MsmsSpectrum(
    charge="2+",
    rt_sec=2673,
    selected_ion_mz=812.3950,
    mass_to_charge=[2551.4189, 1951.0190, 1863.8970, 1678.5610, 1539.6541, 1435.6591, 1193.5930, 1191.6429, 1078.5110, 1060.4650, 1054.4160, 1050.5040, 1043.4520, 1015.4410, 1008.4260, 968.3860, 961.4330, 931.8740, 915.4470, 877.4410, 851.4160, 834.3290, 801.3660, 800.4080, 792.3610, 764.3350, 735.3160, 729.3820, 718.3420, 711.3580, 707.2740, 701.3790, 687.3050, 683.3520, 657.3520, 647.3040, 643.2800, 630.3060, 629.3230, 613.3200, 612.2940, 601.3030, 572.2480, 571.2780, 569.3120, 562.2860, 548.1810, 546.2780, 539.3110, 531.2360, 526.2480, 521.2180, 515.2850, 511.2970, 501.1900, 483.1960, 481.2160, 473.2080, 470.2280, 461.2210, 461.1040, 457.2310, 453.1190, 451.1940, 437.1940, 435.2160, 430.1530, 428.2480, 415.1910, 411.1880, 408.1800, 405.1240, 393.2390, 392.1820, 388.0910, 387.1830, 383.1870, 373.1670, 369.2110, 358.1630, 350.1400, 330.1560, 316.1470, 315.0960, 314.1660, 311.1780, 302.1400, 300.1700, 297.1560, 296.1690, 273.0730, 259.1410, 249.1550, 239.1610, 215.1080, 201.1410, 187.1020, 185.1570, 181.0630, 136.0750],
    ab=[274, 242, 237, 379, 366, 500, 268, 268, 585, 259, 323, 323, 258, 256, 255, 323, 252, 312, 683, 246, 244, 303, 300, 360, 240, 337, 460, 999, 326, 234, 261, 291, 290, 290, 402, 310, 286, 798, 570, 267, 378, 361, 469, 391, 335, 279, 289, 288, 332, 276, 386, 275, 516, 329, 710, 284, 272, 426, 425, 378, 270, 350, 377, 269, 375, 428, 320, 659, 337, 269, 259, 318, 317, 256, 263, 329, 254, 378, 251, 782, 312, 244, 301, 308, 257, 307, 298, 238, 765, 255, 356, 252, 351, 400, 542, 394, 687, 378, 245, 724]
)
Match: VSQLSDVADYLEDVA
Reliability: confident
PTMs: none | Calculated mass: 1622.7675 Da | Precursor mass error: +4.9 ppm | From protein: Centrosomal protein 43 (CEP43, O95684) | Neutral mass: 1622.775 Da
Assigned peaks: imm(Y) (136.0750) | b3-H2O (297.1560) | LED internal (358.1630) | DYL internal (392.1820) | b4 (428.2480) | LEDV internal (457.2310) | b5 (515.2850) | y5 (546.2780) | b6-H2O (612.2940) | b6 (630.3060) | a7 (701.3790) | b7-H2O (711.3580) | b7 (729.3820) | b8 (800.4080) | b9 (915.4470) | b10 (1078.5110) | b13 (1435.6591)

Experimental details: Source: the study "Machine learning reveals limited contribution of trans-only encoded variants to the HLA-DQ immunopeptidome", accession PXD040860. Species sampled: Homo sapiens. Experimental condition: run type: fraction series; strain: IHW09063; material: HLA-homozygous B lymphoblastoid cells; medium: RPMI with 15% fetal bovine serum and sodium pyruvate; extract: HLA-DQ-bound peptides (SPVL3 antibody affinity eluate); fraction: RP-HPLC fraction 26. The workflow contained no protease digestion step. The data come from TripleTOF 5600.